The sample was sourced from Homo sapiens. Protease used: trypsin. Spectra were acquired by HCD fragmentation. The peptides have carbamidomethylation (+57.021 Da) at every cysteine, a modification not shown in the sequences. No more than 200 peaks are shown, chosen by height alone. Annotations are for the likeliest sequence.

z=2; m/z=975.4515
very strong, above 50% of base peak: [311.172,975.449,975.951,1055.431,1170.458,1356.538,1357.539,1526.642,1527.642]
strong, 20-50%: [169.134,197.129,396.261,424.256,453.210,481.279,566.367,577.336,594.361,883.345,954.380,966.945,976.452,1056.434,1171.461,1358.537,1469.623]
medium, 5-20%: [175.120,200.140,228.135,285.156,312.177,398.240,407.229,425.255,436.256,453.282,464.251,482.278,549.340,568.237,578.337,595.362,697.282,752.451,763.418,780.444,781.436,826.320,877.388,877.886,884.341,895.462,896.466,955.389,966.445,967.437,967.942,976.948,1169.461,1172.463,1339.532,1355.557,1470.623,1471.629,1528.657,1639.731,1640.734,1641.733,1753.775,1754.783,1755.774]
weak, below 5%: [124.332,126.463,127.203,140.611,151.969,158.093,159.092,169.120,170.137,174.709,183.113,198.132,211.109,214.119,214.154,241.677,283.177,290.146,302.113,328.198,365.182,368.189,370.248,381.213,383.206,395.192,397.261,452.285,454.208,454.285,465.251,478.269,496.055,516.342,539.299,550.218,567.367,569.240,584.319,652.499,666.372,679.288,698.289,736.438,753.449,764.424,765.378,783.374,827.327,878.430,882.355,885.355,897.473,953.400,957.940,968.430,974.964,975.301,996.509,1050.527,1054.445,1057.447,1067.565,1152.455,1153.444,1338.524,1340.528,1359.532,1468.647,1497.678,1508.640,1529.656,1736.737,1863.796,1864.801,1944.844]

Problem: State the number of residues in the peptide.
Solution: 17 amino acid residues.

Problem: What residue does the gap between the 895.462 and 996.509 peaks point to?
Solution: The residue matching the gap of 101.047 is threonine (T), residue mass 101.048.

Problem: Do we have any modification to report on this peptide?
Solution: Yes. Modification list: deamidation on Q12.

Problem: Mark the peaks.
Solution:
175.120,y(1)
290.146,y(2)
453.210,y(3)
568.237,y(4)
697.282,y(5)
826.320,y(6)
883.345,y(7)
954.380,y(8)
1055.431,y(9)
1170.458,y(10)
1356.538,y(11)
1469.623,y(12)
1526.642,y(13)
1639.731,y(14)
1753.775,y(15)
877.388,y(15)²⁺
197.129,b(2)
311.172,b(3)
424.256,b(4)
481.279,b(5)
594.361,b(6)
780.444,b(7)
895.462,b(8)
996.509,b(9)
1497.678,b(14)
158.093,y(1)-NH3
1152.455,y(10)-H2O
1338.524,y(11)-H2O
1508.640,y(13)-H2O
1736.737,y(15)-NH3
407.229,b(4)-NH3
464.251,b(5)-NH3
577.336,b(6)-NH3
763.418,b(7)-NH3
1050.527,b(10)-NH3
169.134,a(2)
283.177,a(3)
396.261,a(4)
453.282,a(5)
566.367,a(6)
752.451,a(7)
966.445,p-H2O²⁺
966.945,p-NH3²⁺
975.449,p²⁺
200.140,internal NL-CO
214.119,internal VN
228.135,internal NL
285.156,internal NLG
302.113,internal WD
398.240,internal NLGL
159.092,imm. W
170.137,a(2) 13C
198.132,b(2) 13C
312.177,b(3) 13C
397.261,a(4) 13C
425.255,b(4) 13C
454.208,y(3) 13C
454.285,a(5) 13C
465.251,b(5)-NH3 13C
482.278,b(5) 13C
567.367,a(6) 13C
569.240,y(4) 13C
578.337,b(6)-NH3 13C
595.362,b(6) 13C
698.289,y(5) 13C
753.449,a(7) 13C
764.424,b(7)-NH3 13C
827.327,y(6) 13C
877.886,y(15)²⁺ 13C
884.341,y(7) 13C
896.466,b(8) 13C
897.473,b(8) 13C2
955.389,y(8) 13C
975.951,p²⁺ 13C
976.452,p²⁺ 13C2
976.948,p²⁺ 13C3
1056.434,y(9) 13C
1171.461,y(10) 13C
1172.463,y(10) 13C2
1357.539,y(11) 13C
1358.537,y(11) 13C2
1359.532,y(11) 13C3
1470.623,y(12) 13C
1471.629,y(12) 13C2
1527.642,y(13) 13C
1528.657,y(13) 13C2
1529.656,y(13) 13C3
1640.734,y(14) 13C
1641.733,y(14) 13C2
1754.783,y(15) 13C
1755.774,y(15) 13C2

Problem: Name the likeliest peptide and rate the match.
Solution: PVNLGLWDTAGQ[+0.9840]EDYDR, probability 99%

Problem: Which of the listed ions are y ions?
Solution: y1, y2, y3, y4, y5, y6, y7, y8, y9, y10, y11, y12, y13, y14 and y15.

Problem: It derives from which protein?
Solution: Ras-related C3 botulinum toxin substrate 1 (RAC1, P63000), residues 50 to 66; number of other genes with the same peptide: 2.

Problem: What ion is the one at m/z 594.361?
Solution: The signal at m/z 594.361 is annotated b(6): the first 6 residues (PVNLGL), charge 1+.

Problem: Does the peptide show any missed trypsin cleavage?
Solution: No missed cleavages.